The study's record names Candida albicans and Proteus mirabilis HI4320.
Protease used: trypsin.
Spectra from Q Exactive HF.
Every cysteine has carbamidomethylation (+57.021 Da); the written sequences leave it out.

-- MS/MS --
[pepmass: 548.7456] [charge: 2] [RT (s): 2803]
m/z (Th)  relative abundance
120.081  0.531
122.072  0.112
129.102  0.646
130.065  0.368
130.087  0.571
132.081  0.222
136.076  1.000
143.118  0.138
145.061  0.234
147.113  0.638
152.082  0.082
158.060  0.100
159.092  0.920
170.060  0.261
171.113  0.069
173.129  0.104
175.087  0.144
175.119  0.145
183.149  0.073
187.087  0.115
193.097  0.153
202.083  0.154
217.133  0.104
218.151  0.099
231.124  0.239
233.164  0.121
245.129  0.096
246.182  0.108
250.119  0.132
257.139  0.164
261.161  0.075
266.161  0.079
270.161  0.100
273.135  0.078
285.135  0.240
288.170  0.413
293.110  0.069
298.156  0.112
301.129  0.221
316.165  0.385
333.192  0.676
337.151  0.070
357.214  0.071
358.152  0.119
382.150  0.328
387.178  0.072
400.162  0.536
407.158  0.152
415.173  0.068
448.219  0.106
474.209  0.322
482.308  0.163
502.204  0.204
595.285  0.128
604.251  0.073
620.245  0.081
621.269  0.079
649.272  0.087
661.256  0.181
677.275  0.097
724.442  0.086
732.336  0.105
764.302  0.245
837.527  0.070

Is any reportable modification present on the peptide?
No, there is none to report.

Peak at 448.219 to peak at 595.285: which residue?
The residue mass of phenylalanine (F) is 147.068, which matches the gap of 147.066.

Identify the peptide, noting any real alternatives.
SGGYHFDWK, probability 99%

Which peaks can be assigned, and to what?
120.081: imm F
129.102: y1-H2O
130.087: y1-NH3
136.076: imm Y
145.061: b2
147.113: y1
159.092: imm W
202.083: b3
257.139: int HF-CO
273.135: int YH-CO
285.135: int HF
301.129: int YH
316.165: y2-NH3
333.192: y2
358.152: int GYH
400.162: int HFD
415.173: int GGYH
448.219: y3
474.209: a5
502.204: b5
595.285: y4
649.272: b6
764.302: b7